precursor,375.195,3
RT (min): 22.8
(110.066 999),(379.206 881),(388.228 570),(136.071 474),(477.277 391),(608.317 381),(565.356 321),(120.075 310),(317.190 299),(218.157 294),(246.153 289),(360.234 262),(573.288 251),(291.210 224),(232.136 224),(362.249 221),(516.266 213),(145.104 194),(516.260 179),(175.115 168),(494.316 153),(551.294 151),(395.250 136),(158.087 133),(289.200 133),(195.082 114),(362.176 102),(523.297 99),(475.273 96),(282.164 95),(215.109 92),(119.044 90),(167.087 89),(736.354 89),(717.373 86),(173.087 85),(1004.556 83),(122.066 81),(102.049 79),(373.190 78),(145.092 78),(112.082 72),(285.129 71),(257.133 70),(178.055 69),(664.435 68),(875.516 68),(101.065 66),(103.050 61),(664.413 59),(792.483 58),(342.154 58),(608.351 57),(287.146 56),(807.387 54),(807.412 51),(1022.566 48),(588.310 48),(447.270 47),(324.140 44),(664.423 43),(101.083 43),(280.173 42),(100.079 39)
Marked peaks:
* 379.206 = y3
* 388.228 = b3
* 608.317 = b5
* 317.190 = b2
* 246.153 = b1
* 360.234 = a3
* 573.288 = y5
* 232.136 = y2
* 516.266 = y4
* 551.294 = b4
* 289.200 = a2
* 362.176 = y3-NH3
* 523.297 = a4
* 736.354 = y6
* 373.190 = b6 2+
* 342.154 = int GHF
* 287.146 = y5 2+
* 807.387 = y7
Assignment: [iTRAQ4plex]-TAAYGHFGR 99%
Modified residues: an iTRAQ 4-plex tag on the N-terminus
Share of listed intensity explained: 40%
Measured neutral mass: 1122.563 Da
Order not shown by the fragments: G8-R9

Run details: Sample: Arabidopsis thaliana. Conditions of this sample: material: root; fraction: SCX fraction 48. Digestion: trypsin. Data were collected on TripleTOF 5600.